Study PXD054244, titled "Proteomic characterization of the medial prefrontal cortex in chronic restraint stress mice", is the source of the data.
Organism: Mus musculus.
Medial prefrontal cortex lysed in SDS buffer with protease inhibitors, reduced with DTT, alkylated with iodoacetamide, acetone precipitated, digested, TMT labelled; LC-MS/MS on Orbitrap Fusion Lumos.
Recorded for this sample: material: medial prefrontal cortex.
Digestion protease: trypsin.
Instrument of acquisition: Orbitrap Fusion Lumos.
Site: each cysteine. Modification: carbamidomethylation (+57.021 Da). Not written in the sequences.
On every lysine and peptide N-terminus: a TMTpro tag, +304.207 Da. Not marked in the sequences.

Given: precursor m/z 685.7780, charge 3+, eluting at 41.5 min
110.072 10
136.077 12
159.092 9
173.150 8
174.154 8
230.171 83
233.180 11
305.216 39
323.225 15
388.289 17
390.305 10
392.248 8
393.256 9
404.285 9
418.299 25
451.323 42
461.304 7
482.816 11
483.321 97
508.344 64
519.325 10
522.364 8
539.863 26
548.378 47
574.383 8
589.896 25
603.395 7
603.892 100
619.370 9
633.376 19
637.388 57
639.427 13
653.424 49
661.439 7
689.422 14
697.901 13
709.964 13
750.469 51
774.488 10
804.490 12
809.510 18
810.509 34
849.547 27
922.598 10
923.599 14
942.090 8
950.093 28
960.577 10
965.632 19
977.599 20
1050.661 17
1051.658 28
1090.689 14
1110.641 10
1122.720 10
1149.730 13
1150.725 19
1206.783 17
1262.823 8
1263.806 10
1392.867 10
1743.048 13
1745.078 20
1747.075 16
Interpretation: LKDIQVLEGK, fairly high, 90%
Calculated mass: 2054.2921 Da | Precursor mass error: +9.7 ppm | Matched intensity: 53% | From protein: NudC domain-containing protein 1 (Nudcd1, Q6PIP5) | Location: 314-323 | Taxon: Mus musculus | Stretches of unproven order: K2-D3
Identified fragments:
110.072 10 unknown
136.077 12 unknown
159.092 9 unknown
173.150 8 unknown
174.154 8 unknown
230.171 83 unknown
233.180 11 unknown
305.216 39 intact tag
323.225 15 unknown
388.289 17 unknown
390.305 10 a1
392.248 8 unknown
393.256 9 unknown
404.285 9 unknown
418.299 25 b1
451.323 42 y1
461.304 7 unknown
482.816 11 unknown
483.321 97 b3++
508.344 64 y2
519.325 10 unknown
522.364 8 unknown
539.863 26 b4++
548.378 47 unknown
574.383 8 unknown
589.896 25 unknown
603.395 7 unknown
603.892 100 b5++
619.370 9 y3-H2O
633.376 19 unknown
637.388 57 y3
639.427 13 unknown
653.424 49 b6++
661.439 7 unknown
689.422 14 unknown
697.901 13 unknown
709.964 13 b7++
750.469 51 y4
774.488 10 b8++
804.490 12 unknown
809.510 18 unknown
810.509 34 y9-H2O++
849.547 27 y5
922.598 10 unknown
923.599 14 unknown
942.090 8 unknown
950.093 28 unknown
960.577 10 y6-NH3
965.632 19 b3
977.599 20 y6
1050.661 17 unknown
1051.658 28 unknown
1090.689 14 y7
1110.641 10 unknown
1122.720 10 unknown
1149.730 13 unknown
1150.725 19 unknown
1206.783 17 b5
1262.823 8 unknown
1263.806 10 unknown
1392.867 10 unknown
1743.048 13 unknown
1745.078 20 unknown
1747.075 16 unknown